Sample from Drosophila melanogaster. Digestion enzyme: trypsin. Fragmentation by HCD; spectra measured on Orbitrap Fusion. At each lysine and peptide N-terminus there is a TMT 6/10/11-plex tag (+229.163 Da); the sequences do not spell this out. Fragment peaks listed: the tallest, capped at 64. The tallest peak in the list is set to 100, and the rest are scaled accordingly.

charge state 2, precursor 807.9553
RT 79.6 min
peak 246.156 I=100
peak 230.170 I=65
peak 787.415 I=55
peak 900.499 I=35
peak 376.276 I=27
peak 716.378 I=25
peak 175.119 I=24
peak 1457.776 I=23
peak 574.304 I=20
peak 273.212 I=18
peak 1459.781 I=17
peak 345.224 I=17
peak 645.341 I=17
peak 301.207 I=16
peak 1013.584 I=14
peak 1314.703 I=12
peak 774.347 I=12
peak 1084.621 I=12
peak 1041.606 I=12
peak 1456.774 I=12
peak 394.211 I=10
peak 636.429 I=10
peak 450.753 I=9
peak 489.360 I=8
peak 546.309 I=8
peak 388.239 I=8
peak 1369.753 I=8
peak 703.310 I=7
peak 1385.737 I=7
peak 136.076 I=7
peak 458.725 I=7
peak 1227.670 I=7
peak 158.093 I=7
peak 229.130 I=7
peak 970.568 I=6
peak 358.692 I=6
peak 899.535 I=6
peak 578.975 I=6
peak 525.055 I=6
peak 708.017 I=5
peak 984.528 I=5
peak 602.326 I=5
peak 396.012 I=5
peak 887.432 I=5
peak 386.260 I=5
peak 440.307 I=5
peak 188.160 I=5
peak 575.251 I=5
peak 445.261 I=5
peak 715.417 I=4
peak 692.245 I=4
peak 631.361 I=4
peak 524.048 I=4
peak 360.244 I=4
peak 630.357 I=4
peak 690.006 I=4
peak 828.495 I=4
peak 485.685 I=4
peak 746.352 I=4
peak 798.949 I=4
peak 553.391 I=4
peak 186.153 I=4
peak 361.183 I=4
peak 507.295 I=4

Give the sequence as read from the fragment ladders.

Neutral mass 1613.896 Da (precursor m/z 807.9553, 2+).

y series | from C-terminus | start H2O + H+ (19.018):
y1 175.119: +156.101 = R
y2 246.156: +71.037 = A
y3 361.183: +115.027 = D
y(n) 602.326: +241.143 = a gap (could be L/I + Q, in either order)
y(n) 715.417: +113.091 = L/I
y(n) 828.495: +113.078 = L/I
y(n) 899.535: +71.040 = A
y(n) 970.568: +71.033 = A
y(n) 1041.606: +71.038 = A
y(n) 1227.670: +186.064 = a gap (could be W, or A + D, or E + G, in either order)
y(n) 1314.703: +87.033 = S
The last y ion falls 300.20 short of MH+, which corresponds to A with the terminal +229.16

In the b series, reading runs from the N-terminus and begins at a proton (1.007):
b1 301.207: +300.200 = A with the terminal +229.16
b2 388.239: +87.032 = S
b3 445.261: +57.022 = G
b4 574.304: +129.043 = E
b5 645.341: +71.037 = A
b6 716.378: +71.037 = A
b7 787.415: +71.037 = A
b8 900.499: +113.084 = L/I
b9 1013.584: +113.085 = L/I
b10 1084.621: +71.037 = A
b(n) 1369.753: +285.132 = a gap (could be E + R, or V + W, in either order)
From the last b ion up to MH+ less water: 227.14 = a gap (could be A + R, or L/I + N, or Q + V, in either order)

Between the cleavages of b 1084.621 and y 361.183, by the precursor mass: 170.11 = a gap (could be A + V, or G + L/I, in either order)

So far the sequence reads ASGEAAALLA[170.11]DAR, with masses in place of the unread parts. Any L could be I.

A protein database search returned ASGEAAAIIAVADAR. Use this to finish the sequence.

Gap 170.11 -> VA (170.106)
Whole peptide: calculated 1613.894 Da, measured 1613.896.

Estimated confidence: 0.99
Ions assigned: 158.093 y1-NH3+, 175.119 y1+, 229.130 y2-NH3+, 230.170 whole tag, 246.156 y2+, 273.212 a1+, 301.207 b1+, 360.244 a2+, 361.183 y3+, 388.239 b2+, 445.261 b3+, 546.309 a4+, 574.304 b4+, 602.326 y6+, 645.341 b5+, 715.417 y7+, 716.378 b6+, 787.415 b7+, 798.949 p-H2O++, 828.495 y8+, 899.535 y9+, 900.499 b8+, 970.568 y10+, 1013.584 b9+, 1041.606 y11+, 1084.621 b10+, 1227.670 y13+, 1314.703 y14+, 1369.753 b13+